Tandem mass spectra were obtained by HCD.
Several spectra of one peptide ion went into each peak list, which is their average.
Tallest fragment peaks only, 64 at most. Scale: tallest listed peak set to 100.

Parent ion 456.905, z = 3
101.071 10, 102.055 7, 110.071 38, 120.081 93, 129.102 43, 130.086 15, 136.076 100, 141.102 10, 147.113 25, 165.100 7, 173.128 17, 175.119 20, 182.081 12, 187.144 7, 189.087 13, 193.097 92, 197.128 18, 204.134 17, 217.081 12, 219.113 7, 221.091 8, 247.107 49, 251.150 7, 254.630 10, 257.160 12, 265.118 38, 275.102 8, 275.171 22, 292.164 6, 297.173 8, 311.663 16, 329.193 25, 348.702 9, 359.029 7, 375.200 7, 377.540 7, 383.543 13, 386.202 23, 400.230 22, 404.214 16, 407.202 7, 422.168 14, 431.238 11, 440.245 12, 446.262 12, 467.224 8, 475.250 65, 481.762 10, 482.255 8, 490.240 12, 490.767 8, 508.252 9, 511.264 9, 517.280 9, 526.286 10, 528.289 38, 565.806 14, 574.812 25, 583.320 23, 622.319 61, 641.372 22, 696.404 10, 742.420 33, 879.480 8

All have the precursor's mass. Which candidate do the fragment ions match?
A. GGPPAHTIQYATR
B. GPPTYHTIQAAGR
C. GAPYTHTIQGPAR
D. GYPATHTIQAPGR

(D)
b and y ions that find a matching peak: 1 for A, 1 for B, 9 for C and 13 for D.

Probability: 99%
Annotated peaks:
| m/z | ion |
|---|---|
| 175.119 | y1 |
| 329.193 | y3 |
| 165.100 | y3++ |
| 400.230 | y4 |
| 528.289 | y5 |
| 641.372 | y6 |
| 742.420 | y7 |
| 879.480 | y8 |
| 440.245 | y8++ |
| 490.767 | y9++ |
| 526.286 | y10++ |
| 574.812 | y11++ |
| 383.543 | y11+++ |
| 221.091 | b2 |
| 511.264 | y5-NH3 |
| 431.238 | y8-H2O++ |
| 481.762 | y9-H2O++ |
| 482.255 | y9-NH3++ |
| 517.280 | y10-H2O++ |
| 565.806 | y11-H2O++ |
| 193.097 | a2 |
| 407.202 | PATH internal |
| 508.252 | PATHT internal |
| 101.071 | imm(Q) |
| 110.071 | imm(H) |
| 136.076 | imm(Y) |